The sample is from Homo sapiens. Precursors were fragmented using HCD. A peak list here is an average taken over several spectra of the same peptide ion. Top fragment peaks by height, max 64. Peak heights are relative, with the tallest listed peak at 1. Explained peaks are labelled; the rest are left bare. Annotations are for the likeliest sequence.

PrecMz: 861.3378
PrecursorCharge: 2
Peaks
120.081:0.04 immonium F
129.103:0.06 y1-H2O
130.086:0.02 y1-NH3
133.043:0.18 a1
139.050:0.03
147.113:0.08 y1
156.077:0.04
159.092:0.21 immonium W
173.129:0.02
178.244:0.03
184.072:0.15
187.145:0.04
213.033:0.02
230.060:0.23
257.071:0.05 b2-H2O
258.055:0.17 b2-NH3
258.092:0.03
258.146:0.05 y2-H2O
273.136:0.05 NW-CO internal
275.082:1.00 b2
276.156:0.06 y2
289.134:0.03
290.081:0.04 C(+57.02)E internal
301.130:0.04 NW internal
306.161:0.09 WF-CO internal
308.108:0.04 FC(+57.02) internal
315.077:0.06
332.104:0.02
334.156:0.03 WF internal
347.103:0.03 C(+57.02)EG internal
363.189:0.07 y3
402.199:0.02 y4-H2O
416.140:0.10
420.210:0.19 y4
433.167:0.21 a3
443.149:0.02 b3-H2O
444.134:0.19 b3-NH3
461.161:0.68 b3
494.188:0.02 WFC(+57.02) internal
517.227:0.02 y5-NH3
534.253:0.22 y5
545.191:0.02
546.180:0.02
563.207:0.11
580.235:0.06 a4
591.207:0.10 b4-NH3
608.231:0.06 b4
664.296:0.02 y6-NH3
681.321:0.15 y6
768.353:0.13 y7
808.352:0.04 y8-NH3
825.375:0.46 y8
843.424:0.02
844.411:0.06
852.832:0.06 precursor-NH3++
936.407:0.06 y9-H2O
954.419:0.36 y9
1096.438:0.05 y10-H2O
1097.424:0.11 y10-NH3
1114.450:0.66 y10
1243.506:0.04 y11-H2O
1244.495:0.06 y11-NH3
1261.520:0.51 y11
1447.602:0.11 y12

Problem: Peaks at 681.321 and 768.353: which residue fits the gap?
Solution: For a gap of 87.032, the match is serine (S), with residue mass 87.032.

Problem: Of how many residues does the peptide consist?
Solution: 14 residues long.

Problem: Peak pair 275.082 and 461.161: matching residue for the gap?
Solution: For a gap of 186.079, the match is tryptophan (W), with residue mass 186.079.

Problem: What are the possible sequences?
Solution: C(+57.02)NWFC(+57.02)EGSFNGSEK
Conf.: near certain, 99%

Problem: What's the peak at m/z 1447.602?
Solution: You are looking at y12 at m/z 1447.602, which corresponds to the last 12 residues (WFCEGSFNGSEK), charge 1+.

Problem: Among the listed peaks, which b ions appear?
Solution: b2, b3 and b4.

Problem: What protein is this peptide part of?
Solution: Keratin, type I cuticular Ha1 (KRT31, Q15323), residues 44 to 57 (other genes whose proteins hold it: 3).